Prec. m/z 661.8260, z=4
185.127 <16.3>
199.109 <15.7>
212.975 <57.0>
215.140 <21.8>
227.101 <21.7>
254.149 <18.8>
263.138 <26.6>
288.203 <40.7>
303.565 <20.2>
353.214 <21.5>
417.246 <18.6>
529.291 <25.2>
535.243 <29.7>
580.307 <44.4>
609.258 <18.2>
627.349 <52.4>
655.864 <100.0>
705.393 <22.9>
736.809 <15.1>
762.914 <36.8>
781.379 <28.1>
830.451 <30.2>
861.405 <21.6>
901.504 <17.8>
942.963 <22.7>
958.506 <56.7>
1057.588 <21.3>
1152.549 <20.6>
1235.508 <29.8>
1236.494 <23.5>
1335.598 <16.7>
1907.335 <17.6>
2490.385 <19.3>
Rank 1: YKENPETEEDVGPVVQHIYELR - 99%
Modifications: none | Precursor error: -2.6 ppm | Cleavages seen: 11 of 21 | Residues the ladder does not order: Y1-N4, P5-E9, P13-V14, H17-I18, L21-R22
Annotation: 199.109 internal PE-CO, 227.101 internal PE, 254.149 internal VGP, 288.203 y2, 417.246 y3, 529.291 y8 2+, 535.243 b4, 580.307 y4, 609.258 b10-H2O 2+, 627.349 y10 2+, 655.864 y11 2+, 705.393 y12 2+, 762.914 y13 2+, 830.451 y6, 958.506 y7, 1057.588 y8, 1235.508 b10

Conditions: Species of origin: Bos taurus. Recorded for this sample: strain: German Holstein; material: kidney cortex and medulla; medium: total mixed ration, 15% crude protein. The digestion used trypsin. Data were collected on Q Exactive HF.